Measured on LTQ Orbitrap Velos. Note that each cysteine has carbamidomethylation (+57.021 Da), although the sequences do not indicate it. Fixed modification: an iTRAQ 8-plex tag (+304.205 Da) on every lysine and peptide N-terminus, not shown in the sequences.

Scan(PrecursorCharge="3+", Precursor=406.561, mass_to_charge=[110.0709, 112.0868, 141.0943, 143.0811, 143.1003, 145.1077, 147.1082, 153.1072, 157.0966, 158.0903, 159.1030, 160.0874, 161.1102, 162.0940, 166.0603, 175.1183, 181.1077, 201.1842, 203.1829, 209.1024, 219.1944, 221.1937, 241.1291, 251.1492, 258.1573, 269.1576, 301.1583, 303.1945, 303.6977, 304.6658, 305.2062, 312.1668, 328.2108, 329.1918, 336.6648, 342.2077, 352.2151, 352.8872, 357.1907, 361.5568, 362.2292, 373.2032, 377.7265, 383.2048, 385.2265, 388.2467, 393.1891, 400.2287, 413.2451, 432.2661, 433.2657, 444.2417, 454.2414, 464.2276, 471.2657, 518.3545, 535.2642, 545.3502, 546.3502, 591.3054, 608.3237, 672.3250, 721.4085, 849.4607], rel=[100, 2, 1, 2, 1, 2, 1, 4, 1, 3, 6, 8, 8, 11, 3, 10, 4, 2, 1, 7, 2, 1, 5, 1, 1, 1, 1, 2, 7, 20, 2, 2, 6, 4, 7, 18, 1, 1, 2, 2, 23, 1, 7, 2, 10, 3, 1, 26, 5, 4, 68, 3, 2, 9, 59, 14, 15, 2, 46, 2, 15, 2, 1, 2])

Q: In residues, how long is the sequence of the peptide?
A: Its length is 9 residues.

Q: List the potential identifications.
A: GAIHAAAM(ox)R
Confidence: 99%

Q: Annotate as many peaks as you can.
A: [(175.1183, "y1+"), (393.1891, "y3+"), (464.2276, "y4+"), (535.2642, "y5+"), (672.3250, "y6+"), (336.6648, "y6++"), (362.2292, "b1+"), (433.2657, "b2+"), (546.3502, "b3+"), (342.2077, "b4++"), (377.7265, "b5++"), (413.2451, "b6++"), (158.0903, "y1-NH3+"), (258.1573, "y2-CH4SO+"), (329.1918, "y3-CH4SO+"), (400.2287, "y4-CH4SO+"), (471.2657, "y5-CH4SO+"), (608.3237, "y6-CH4SO+"), (304.6658, "y6-CH4SO++"), (721.4085, "y7-CH4SO+"), (518.3545, "a3+"), (385.2265, "p-CH4SO+++"), (143.0811, "int AA"), (181.1077, "int HA-CO"), (209.1024, "int HA"), (251.1492, "int IH"), (110.0709, "Imm-H"), (112.0868, "Imm-R-NH3"), (305.2062, "cleaved tag")]

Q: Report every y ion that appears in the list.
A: y1, y3, y4, y5 and y6.

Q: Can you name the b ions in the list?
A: b1, b2, b3, b4, b5 and b6.

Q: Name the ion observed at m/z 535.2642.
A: The signal at m/z 535.2642 is annotated y5+: the last 5 residues (AAAMR), charge 1+.